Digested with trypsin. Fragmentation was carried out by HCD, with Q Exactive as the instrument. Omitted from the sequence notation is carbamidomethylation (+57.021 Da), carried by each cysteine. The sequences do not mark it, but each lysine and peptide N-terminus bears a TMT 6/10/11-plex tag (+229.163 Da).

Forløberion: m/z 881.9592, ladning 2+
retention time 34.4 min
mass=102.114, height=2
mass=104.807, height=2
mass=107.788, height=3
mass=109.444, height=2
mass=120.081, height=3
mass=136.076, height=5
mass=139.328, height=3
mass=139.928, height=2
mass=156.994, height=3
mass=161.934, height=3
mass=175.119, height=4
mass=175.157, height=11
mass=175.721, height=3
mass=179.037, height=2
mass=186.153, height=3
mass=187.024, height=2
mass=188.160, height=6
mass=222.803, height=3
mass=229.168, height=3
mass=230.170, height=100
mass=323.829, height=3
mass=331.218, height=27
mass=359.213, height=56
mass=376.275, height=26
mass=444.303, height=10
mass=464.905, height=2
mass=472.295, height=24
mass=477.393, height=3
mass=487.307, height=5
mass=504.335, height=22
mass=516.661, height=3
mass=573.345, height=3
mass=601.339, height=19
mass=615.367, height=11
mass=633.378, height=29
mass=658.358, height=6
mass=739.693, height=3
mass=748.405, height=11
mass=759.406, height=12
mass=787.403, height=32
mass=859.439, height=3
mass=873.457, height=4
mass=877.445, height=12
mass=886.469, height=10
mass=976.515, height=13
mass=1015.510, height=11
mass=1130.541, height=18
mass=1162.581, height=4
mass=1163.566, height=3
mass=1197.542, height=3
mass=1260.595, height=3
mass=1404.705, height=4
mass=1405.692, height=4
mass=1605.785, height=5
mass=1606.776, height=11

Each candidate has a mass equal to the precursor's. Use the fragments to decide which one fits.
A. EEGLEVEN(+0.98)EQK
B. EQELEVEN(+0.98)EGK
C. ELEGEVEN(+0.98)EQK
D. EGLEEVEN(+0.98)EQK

The answer is C, ELEGEVEN(+0.98)EQK.

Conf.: 99%
Fragment assignments: 230.170: intact tag, 331.218: a1, 359.213: b1, 376.275: y1, 444.303: a2, 472.295: b2, 487.307: y2-NH3, 504.335: y2, 573.345: a3, 601.339: b3, 615.367: y3-H2O, 633.378: y3, 658.358: b4, 748.405: y4, 759.406: a5, 787.403: b5, 859.439: y5-H2O, 877.445: y5, 886.469: b6, 976.515: y6, 1015.510: b7, 1130.541: b8, 1162.581: y8, 1404.705: y10